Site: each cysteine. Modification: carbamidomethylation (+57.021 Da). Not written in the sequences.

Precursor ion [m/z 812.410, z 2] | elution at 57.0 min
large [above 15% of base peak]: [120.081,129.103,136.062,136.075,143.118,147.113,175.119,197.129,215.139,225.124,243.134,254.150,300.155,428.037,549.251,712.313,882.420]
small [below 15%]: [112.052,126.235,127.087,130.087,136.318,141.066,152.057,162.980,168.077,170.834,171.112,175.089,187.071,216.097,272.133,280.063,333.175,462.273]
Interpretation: ELGIETVAVYSEADK
Reliability: 0.99
Modified residues: none | Chemical formula: C71H114N16O27 | Bonds covered: 7 of 14 | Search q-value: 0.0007 | Residues whose order the peaks leave open: E1-L2, I4-V7, A8-V9, S11-E12, A13-D14
Annotation:
m/z 129.103: y_1-H2O
m/z 130.087: y_1-NH3
m/z 136.075: Imm-Y
m/z 143.118: int(LG-CO)
m/z 147.113: y_1
m/z 171.112: int(LG)
m/z 187.071: int(AD)
m/z 215.139: a_2
m/z 225.124: b_2-H2O
m/z 243.134: b_2
m/z 300.155: b_3
m/z 333.175: y_3
m/z 549.251: y_5
m/z 712.313: y_6
m/z 882.420: y_8

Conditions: Proteomics-type runs of Bacillus samples. Recorded for this sample: organism: Bacillus sp. Digestion: trypsin.